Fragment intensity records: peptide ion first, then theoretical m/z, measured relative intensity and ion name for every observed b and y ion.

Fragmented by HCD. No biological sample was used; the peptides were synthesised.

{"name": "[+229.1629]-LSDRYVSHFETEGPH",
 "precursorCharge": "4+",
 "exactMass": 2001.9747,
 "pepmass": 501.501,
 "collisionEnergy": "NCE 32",
 "peakList": [[156.077, 36, "y1+"], [253.130, 11, "y2+"], [270.624, 1, "y5++"], [310.151, 18, "y3+"], [343.254, 2, "b1+"], [351.211, 5, "b4++"], [396.551, 15, "b8+++"], [408.680, 4, "y7++"], [439.194, 8, "y4+"], [445.573, 7, "b9+++"], [477.209, 2, "y8++"], [482.277, 6, "b6++"], [486.897, 5, "y12+++"], [488.588, 26, "b10+++"], [522.270, 7, "b11+++"], [525.793, 44, "b7++"], [540.241, 33, "y5+"], [545.313, 10, "b3+"], [565.284, 7, "b12+++"], [570.259, 2, "y10++"], [584.291, 17, "b13+++"], [594.322, 100, "b8++"], [616.642, 3, "b14+++"], [667.856, 6, "b9++"], [669.284, 21, "y6+"], [732.378, 9, "b10++"], [782.901, 2, "b11++"], [816.352, 11, "y7+"], [847.423, 3, "b12++"], [875.934, 8, "b13++"], [1050.578, 2, "b7+"]]}

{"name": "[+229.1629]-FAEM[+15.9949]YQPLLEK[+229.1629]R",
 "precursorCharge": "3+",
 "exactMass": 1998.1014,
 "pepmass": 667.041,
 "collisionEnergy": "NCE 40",
 "peakList": [[175.119, 40, "y1+"], [266.692, 45, "y2++"], [331.213, 3, "y3++"], [377.239, 43, "b1+"], [387.755, 3, "y4++"], [448.276, 46, "b2+"], [492.824, 37, "y6++"], [532.377, 26, "y2+"], [556.853, 8, "y7++"], [577.318, 100, "b3+"], [638.385, 15, "y8++"], [724.354, 29, "b4+"], [774.503, 14, "y4+"], [811.942, 2, "y11++"], [887.417, 5, "b5+"], [887.588, 9, "y5+"], [984.640, 95, "y6+"], [1015.476, 5, "b6+"], [1112.699, 11, "y7+"], [1275.762, 12, "y8+"], [1551.840, 3, "y10+"], [1622.877, 10, "y11+"]]}

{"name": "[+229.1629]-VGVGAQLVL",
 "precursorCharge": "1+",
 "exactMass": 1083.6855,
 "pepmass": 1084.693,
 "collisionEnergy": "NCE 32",
 "peakList": [[329.239, 36, "b1+"], [386.260, 29, "b2+"], [472.313, 1, "y4+"], [485.328, 46, "b3+"], [542.350, 32, "b4+"], [613.387, 45, "b5+"], [741.446, 100, "b6+"], [756.461, 3, "y8+"], [854.530, 88, "b7+"], [953.598, 58, "b8+"]]}

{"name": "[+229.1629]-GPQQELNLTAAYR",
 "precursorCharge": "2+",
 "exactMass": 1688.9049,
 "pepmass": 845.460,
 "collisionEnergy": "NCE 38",
 "peakList": [[175.119, 100, "y1+"], [287.192, 88, "b1+"], [338.182, 17, "y2+"], [384.244, 7, "b2+"], [409.219, 17, "y3+"], [480.257, 23, "y4+"], [512.303, 53, "b3+"], [581.304, 26, "y5+"], [640.362, 43, "b4+"], [694.388, 18, "y6+"], [702.367, 5, "y12++"], [769.404, 84, "b5+"], [808.431, 24, "y7+"], [882.488, 36, "b6+"], [921.515, 41, "y8+"], [996.531, 53, "b7+"], [1050.558, 21, "y9+"], [1109.615, 16, "b8+"], [1178.616, 20, "y10+"], [1210.663, 10, "b9+"], [1281.700, 8, "b10+"], [1306.675, 4, "y11+"], [1352.737, 7, "b11+"], [1403.728, 16, "y12+"]]}

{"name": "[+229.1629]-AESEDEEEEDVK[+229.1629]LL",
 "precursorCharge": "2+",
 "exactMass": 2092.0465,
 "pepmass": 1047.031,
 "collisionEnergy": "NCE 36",
 "peakList": [[301.207, 51, "b1+"], [430.250, 68, "b2+"], [517.282, 24, "b3+"], [602.444, 66, "y3+"], [646.325, 33, "b4+"], [701.512, 91, "y4+"], [761.352, 100, "b5+"], [816.539, 21, "y5+"], [890.394, 32, "b6+"], [924.941, 99, "b12++"], [945.582, 21, "y6+"], [981.483, 33, "b13++"], [1019.437, 29, "b7+"], [1074.624, 14, "y7+"], [1148.479, 24, "b8+"], [1203.667, 11, "y8+"], [1277.522, 19, "b9+"], [1332.710, 19, "y9+"], [1392.549, 80, "b10+"], [1447.737, 7, "y10+"], [1491.617, 15, "b11+"]]}

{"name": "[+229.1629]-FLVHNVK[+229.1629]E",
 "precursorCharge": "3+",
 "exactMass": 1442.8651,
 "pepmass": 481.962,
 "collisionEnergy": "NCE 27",
 "peakList": [[363.729, 67, "b4++"], [377.239, 4, "b1+"], [420.750, 100, "b5++"], [428.248, 36, "y5++"], [470.284, 38, "b6++"], [490.323, 20, "b2+"], [505.318, 68, "y2+"], [589.391, 87, "b3+"], [604.387, 35, "y3+"], [718.430, 57, "y4+"], [726.450, 9, "b4+"], [855.489, 4, "y5+"]]}

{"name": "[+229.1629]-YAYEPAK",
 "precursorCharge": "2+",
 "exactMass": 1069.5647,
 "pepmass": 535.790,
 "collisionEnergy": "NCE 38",
 "peakList": [[147.113, 35, "y1+"], [218.150, 17, "y2+"], [315.203, 45, "y3+"], [393.234, 12, "b1+"], [464.271, 36, "b2+"], [627.334, 49, "b3+"], [756.377, 100, "b4+"], [853.429, 9, "b5+"], [924.466, 8, "b6+"]]}

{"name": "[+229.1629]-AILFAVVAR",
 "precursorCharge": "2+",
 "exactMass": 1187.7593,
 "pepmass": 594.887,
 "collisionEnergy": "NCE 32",
 "peakList": [[175.119, 96, "y1+"], [246.156, 7, "y2+"], [301.207, 65, "b1+"], [345.224, 5, "y3+"], [414.291, 55, "b2+"], [444.293, 5, "y4+"], [515.330, 14, "y5+"], [527.375, 40, "b3+"], [662.398, 35, "y6+"], [674.444, 40, "b4+"], [745.481, 91, "b5+"], [775.482, 62, "y7+"], [844.549, 100, "b6+"], [888.567, 60, "y8+"], [943.618, 47, "b7+"], [1014.655, 35, "b8+"]]}

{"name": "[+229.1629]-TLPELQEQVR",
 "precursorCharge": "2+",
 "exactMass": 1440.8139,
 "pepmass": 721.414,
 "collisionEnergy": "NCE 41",
 "peakList": [[175.119, 52, "y1+"], [274.187, 10, "y2+"], [331.218, 100, "b1+"], [402.246, 27, "y3+"], [444.302, 89, "b2+"], [499.767, 1, "y8++"], [531.289, 7, "y4+"], [541.355, 2, "b3+"], [659.347, 8, "y5+"], [670.397, 62, "b4+"], [772.431, 27, "y6+"], [783.481, 23, "b5+"], [901.474, 7, "y7+"], [911.540, 9, "b6+"], [998.527, 48, "y8+"], [1040.583, 6, "b7+"], [1111.611, 12, "y9+"], [1168.641, 3, "b8+"]]}

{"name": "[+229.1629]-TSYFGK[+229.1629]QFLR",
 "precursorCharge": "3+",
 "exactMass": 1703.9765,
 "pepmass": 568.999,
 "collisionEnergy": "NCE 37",
 "peakList": [[175.119, 100, "y1+"], [288.203, 8, "y2+"], [331.218, 18, "b1+"], [418.250, 27, "b2+"], [435.271, 8, "y3+"], [489.308, 8, "y6++"], [562.843, 18, "y7++"], [571.834, 76, "b6++"], [581.313, 60, "b3+"], [635.863, 98, "b7++"], [644.374, 19, "y8++"], [687.890, 55, "y9++"], [709.398, 73, "b8++"], [728.382, 19, "b4+"], [765.940, 66, "b9++"], [785.403, 9, "b5+"], [977.609, 13, "y6+"], [1124.678, 8, "y7+"], [1374.773, 14, "y9+"]]}